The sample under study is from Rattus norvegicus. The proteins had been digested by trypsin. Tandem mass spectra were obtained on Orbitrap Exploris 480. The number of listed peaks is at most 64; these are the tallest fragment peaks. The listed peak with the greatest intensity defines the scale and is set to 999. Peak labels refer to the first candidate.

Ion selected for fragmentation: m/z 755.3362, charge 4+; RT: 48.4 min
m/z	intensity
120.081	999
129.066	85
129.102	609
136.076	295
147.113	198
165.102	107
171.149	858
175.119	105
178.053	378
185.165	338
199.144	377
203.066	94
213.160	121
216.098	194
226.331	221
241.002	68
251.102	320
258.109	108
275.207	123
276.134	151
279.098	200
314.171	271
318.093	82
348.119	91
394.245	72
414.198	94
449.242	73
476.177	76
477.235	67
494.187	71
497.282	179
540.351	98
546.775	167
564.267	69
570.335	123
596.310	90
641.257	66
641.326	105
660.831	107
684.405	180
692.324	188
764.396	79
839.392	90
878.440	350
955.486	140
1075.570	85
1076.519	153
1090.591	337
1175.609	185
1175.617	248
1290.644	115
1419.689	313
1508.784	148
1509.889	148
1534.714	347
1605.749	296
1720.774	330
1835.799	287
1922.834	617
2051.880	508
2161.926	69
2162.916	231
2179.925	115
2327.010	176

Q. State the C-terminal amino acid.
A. Lysine, written K.

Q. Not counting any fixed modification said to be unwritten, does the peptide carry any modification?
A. None.

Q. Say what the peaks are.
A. imm F (120.081); y1-H2O (129.102); imm Y (136.076); y1 (147.113); a2 (171.149); b2 (199.144); internal SD (203.066); internal SQ (216.098); internal YS (251.102); internal QE (258.109); y2 (275.207); internal QF (276.134); internal DY (279.098); b3 (314.171); internal SDD (318.093); internal PPAK (394.245); a4 (449.242); b4 (477.235); internal DYSQ (494.187); y5 (540.351); b5 (564.267); y7 (684.405); b6 (692.324); b7 (839.392); y11 (1175.617); y12 (1290.644); y13 (1419.689); y14 (1534.714); y15 (1605.749); y16 (1720.774); y17 (1835.799); y18 (1922.834); y19 (2051.880); y20-H2O (2161.926); y20-NH3 (2162.916); y20 (2179.925); y21 (2327.010)

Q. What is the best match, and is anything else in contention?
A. VVDYSQFQESDDADEDYGRDSGPPAKK [99%]

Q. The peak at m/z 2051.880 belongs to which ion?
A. m/z 2051.880 = y19; the last 19 residues (ESDDADEDYGRDSGPPAKK), charge 1+.